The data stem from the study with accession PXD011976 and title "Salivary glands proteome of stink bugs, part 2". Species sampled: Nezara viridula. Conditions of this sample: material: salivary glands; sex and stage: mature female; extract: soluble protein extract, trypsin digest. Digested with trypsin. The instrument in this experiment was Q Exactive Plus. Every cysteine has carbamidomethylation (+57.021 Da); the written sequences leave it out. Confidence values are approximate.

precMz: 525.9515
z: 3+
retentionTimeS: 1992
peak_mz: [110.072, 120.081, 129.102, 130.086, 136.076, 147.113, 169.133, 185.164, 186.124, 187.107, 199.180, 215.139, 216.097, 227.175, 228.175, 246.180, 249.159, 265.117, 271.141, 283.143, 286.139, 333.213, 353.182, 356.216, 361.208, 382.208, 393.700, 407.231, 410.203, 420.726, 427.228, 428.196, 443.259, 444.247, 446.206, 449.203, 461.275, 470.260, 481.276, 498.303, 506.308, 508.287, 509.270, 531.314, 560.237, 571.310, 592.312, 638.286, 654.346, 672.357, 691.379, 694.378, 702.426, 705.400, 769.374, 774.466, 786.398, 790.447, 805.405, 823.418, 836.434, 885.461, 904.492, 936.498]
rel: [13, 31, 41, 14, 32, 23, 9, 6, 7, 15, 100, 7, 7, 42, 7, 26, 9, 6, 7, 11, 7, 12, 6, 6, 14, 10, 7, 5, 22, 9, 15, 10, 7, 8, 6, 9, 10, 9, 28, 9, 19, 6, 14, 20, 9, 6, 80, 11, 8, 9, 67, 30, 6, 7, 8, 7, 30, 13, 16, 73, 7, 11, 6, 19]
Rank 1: VKDDLTNVVMQSVK
Match confidence: 99%
Modified residues: none | Calculated monoisotopic mass: 1574.8338 Da | Precursor error: -0.7 ppm | Explained intensity: 36% | Bonds covered: 9 of 13 | Organism: Nezara viridula
Annotation:
- 129.102: y1-H2O
- 130.086: y1-NH3
- 147.113: y1
- 246.180: y2
- 333.213: y3
- 393.700: b7(2+)
- 443.259: y4-H2O
- 444.247: y4-NH3
- 446.206: VMQS internal
- 461.275: y4
- 571.310: b5
- 592.312: y5
- 654.346: b6-H2O
- 672.357: b6
- 691.379: y6
- 769.374: b7-NH3
- 786.398: b7
- 790.447: y7
- 885.461: b8
- 904.492: y8